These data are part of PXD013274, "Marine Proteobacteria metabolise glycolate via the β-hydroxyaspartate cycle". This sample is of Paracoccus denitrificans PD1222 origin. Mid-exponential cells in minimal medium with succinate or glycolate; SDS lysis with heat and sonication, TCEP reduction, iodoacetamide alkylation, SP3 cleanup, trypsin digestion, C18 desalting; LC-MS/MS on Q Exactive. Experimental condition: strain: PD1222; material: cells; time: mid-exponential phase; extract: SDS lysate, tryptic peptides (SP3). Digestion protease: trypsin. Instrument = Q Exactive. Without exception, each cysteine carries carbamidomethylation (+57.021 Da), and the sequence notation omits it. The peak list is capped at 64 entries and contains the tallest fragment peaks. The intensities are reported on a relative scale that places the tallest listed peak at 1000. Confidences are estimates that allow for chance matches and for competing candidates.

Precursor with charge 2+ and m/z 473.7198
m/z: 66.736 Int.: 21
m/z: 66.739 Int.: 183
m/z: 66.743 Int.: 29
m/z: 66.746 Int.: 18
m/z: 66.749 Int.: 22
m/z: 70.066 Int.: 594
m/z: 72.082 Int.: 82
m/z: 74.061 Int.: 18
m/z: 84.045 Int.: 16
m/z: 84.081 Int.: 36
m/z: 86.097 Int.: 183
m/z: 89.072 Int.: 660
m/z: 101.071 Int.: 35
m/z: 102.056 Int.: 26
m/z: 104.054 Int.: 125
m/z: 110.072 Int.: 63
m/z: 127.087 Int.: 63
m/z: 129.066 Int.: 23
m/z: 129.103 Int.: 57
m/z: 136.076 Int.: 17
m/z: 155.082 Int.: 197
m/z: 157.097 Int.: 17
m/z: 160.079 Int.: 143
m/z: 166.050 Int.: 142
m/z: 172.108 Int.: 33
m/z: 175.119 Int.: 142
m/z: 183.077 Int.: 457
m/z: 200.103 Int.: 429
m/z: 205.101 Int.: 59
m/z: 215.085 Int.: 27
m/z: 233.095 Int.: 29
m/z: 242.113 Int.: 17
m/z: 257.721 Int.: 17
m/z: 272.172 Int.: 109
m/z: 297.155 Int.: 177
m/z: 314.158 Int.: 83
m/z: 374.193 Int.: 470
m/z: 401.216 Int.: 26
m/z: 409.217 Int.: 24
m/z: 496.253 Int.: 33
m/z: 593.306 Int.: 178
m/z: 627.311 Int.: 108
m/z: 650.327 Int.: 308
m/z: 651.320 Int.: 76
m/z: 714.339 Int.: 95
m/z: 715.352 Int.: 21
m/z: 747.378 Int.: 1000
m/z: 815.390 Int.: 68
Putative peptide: MTSPEEPR
P(correct): 99%
Elemental formula: C38H63N11O15S
Error: +2.6 ppm
Explained intensity: 23%
Bonds covered: 6 of 7
Protein: Glyoxalase/bleomycin resistance protein/dioxygenase (Pden_3863, A1B8T5)
Measured neutral mass: 945.425 Da
Order taken from the database: P4-E5
Fragment matches: imm(P) at 70.066, imm(T) at 74.061, imm(E-18) at 84.045, imm(E) at 102.056, imm(M) at 104.054, y1 at 175.119, a2 at 205.101, b2-18 at 215.085, b2 at 233.095, y2 at 272.172, y5(2+) at 314.158, y3 at 401.216, y5 at 627.311, y6 at 714.339, y7 at 815.390